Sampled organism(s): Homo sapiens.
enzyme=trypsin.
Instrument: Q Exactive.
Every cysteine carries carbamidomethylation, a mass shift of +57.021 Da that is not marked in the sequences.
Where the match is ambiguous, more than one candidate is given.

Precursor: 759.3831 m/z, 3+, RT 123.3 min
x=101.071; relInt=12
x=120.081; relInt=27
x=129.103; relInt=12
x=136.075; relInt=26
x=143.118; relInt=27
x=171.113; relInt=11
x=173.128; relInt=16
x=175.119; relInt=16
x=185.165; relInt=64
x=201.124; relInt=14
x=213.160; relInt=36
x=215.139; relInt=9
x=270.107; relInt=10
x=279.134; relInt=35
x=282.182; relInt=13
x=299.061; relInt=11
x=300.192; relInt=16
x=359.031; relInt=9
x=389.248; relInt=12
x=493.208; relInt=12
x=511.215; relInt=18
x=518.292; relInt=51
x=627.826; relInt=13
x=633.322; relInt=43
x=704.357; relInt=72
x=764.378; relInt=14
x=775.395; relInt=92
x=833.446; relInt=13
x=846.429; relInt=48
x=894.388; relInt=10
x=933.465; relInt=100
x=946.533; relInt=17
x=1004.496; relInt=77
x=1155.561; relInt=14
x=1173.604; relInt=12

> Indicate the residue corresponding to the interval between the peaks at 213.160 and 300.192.
The spacing comes out at 87.032. That corresponds to serine (S), residue mass 87.032.

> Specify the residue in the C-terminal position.
R = arginine.

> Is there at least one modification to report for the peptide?
Nope.

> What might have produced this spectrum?
VLSLTMSPDGATVASAAADETLR
Certainty: very high, 99%

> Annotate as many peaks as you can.
y1+ 175.119
y3+ 389.248
y4+ 518.292
y5+ 633.322
y6+ 704.357
y7+ 775.395
y8+ 846.429
y9+ 933.465
y10+ 1004.496
b2+ 213.160
b3+ 300.192
b3-H2O+ 282.182
b12-H2O+ 1155.561
a2+ 185.165
int VA-CO 143.118
int VA 171.113
int LS-CO 173.128
int LS 201.124
int LT 215.139
int PDG 270.107

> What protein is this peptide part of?
Cell division cycle protein 20 homolog (CDC20, Q12834), residues 446 to 468.

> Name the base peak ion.
The signal at m/z 933.465 corresponds to y9+, namely the last 9 residues (SAAADETLR), charge 1+.

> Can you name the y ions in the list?
y1, y3, y4, y5, y6, y7, y8, y9 and y10.

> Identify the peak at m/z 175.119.
m/z 175.119: y1+, the last residue (R), charge 1+.